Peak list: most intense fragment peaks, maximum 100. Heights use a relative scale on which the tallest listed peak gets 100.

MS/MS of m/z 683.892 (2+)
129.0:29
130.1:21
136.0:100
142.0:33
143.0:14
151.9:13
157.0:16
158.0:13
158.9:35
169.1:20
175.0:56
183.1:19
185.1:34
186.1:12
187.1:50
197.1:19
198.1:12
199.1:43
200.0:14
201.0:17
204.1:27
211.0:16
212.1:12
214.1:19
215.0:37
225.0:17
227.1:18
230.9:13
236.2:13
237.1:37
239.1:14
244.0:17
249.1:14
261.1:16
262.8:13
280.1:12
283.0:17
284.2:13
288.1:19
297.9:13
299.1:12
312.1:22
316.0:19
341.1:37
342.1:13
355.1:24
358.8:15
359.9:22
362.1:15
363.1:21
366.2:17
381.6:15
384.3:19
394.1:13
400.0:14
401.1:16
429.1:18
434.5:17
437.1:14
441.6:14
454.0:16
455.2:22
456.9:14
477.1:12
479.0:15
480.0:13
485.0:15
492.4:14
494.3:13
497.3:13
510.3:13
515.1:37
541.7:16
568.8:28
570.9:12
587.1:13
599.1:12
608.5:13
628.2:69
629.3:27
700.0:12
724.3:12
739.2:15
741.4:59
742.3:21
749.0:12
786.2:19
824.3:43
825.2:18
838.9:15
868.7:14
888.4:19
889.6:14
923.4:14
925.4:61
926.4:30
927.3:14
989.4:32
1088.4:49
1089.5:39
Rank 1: LTYTM[Oxidation]ILNLLR
Assignment confidence: secure
Other possibilities: none close
Elemental formula: C62H107N15O17S; Calculated mass: 1365.7690 Da; Explained intensity: 28%; Backbone bonds with an ion: 9 of 10; Protein: Superkiller complex protein 2 (SKIC2, Q15477); Position in protein: 746-756; Taxon: Homo sapiens; Stretches of unproven order: L1-T2
Matched peaks: 136.0: Y immonium, 157.0: y1-H2O, 175.0: y1, 187.1: a2, 197.1: b2-H2O, 215.0: b2, 288.1: y2, 401.1: y3, 479.0: b4, 515.1: y4, 628.2: y5, 629.3: y5 M+1, 739.2: b6, 741.4: y6, 742.3: y6 M+1, 888.4: y7, 989.4: y8

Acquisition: Organism of origin: Homo sapiens. The sample: run type: fraction series; material: subcutaneous adipose tissue; fraction: gel slice 1. Digestion of the proteins employed trypsin. Source instrument: Orbitrap Fusion Lumos. The fragment scans are low resolution (about ±0.5 m/z).